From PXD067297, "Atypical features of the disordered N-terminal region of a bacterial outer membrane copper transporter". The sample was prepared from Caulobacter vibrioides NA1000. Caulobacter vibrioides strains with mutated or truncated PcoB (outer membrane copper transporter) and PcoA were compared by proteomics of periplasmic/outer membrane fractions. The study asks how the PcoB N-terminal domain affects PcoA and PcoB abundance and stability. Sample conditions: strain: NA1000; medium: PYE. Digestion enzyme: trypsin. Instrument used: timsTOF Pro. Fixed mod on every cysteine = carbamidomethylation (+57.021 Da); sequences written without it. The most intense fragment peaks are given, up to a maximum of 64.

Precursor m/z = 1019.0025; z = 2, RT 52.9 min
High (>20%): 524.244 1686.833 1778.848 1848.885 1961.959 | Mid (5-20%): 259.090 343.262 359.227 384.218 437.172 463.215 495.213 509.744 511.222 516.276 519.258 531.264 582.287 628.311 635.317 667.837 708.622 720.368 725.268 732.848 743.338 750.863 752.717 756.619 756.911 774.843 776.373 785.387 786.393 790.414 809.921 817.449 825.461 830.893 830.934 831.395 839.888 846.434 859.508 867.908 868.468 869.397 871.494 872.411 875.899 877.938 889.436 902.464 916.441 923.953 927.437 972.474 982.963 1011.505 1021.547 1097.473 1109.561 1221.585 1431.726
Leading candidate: DHTGLPVTVADDPLSCVALG
Match probability: 0.90
PTMs: only the fixed ones
Error: +1.0 ppm
Matched intensity: 41%
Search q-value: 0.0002
Neutral mass: 2035.990 Da
Residues whose order the peaks leave open: D1-L5, P6-V7, T8-D12, P13-L14
Peak labels:
  359.227 y(4)
  519.258 y(5)
  524.244 b(5)
  628.311 PLSCVA internal
  720.368 b(7)
  750.863 b(15)-H2O++
  830.893 b(16)-H2O++
  831.395 b(16)-H2O++ iso1
  839.888 b(16)++
  889.436 b(17)++
  902.464 b(9)-H2O
  972.474 b(19)-H2O++
  1221.585 b(12)
  1431.726 b(14)
  1848.885 b(18)
  1961.959 b(19)